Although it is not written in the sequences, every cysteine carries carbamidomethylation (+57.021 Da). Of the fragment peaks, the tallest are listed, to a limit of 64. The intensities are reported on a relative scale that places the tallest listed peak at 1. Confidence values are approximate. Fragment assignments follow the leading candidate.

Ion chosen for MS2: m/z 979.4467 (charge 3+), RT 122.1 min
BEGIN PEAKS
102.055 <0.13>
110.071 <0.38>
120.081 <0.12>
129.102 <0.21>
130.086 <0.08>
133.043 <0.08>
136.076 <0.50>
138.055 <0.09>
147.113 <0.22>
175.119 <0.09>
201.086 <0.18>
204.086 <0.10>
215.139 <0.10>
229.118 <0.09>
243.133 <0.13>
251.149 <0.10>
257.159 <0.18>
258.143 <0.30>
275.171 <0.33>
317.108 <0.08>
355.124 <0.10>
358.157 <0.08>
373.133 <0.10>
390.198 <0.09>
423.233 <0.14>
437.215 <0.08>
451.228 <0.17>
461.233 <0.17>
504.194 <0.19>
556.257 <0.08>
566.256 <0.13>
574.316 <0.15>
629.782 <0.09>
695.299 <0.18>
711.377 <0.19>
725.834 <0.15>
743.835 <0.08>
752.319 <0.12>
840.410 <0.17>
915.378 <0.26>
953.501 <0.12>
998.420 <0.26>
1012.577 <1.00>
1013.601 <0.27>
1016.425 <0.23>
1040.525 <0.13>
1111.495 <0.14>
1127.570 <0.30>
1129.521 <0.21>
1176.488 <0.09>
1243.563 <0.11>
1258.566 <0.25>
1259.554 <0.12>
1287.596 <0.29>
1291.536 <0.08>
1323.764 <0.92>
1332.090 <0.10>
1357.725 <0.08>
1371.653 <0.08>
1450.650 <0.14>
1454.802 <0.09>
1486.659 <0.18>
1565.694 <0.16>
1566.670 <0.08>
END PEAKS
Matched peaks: 147.113 y1 +K, 275.171 y2 +Q, 390.198 y3 +D, 461.233 y4 +A, 574.316 y5 +L, 711.377 y6 +H, 840.410 y7 +E, 953.501 y8 +L, 1040.525 y9 +S, 1127.570 y10 +S, 1287.596 y11 +C, 1450.650 y12 +Y, 725.834 y12²⁺, 1565.694 y13 +D, 1243.563 y21²⁺, 201.086 b2 +AE, 451.228 b4 +LH, 566.256 b5 +D, 695.299 b6 +E, 752.319 b7 +G, 915.378 b8 +Y, 1016.425 b9 +T, 1129.521 b10 +L, 1258.566 b11 +E, 629.782 b11²⁺, 1371.653 b12 +L, 1486.659 b13 +D, 743.835 b13²⁺, 129.102 y1-H2O, 130.086 y1-NH3, 257.159 y2-H2O, 258.143 y2-NH3, 998.420 b9-H2O, 1111.495 b10-H2O, 556.257 b10-H2O²⁺, 423.233 a4, 215.139 TL internal, 229.118 LD internal, 243.133 EL internal, 251.149 LH internal, 358.157 ELD internal, 437.215 HLAD internal, 102.055 imm. E, 110.071 imm. H, 133.043 imm. C(cam), 136.076 imm. Y
Assignment: AELHDEGYTLELDYCSSLEHLADQK (0.99)
Mass error: +0.0 ppm | Matched intensity: 68% | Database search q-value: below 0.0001 | Source protein: Raftlin (Rftn1, Q6A0D4) | Protein positions: 115-139 | Organism: Mus musculus | Observed mass: 2935.318 Da

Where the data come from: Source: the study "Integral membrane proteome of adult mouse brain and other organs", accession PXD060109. Sampled organism(s): Mus musculus. The sample: genotype: wild type; material: spleen; extract: integral membrane fraction (carbonate-extracted); time: adult. Proteolytic enzyme: trypsin.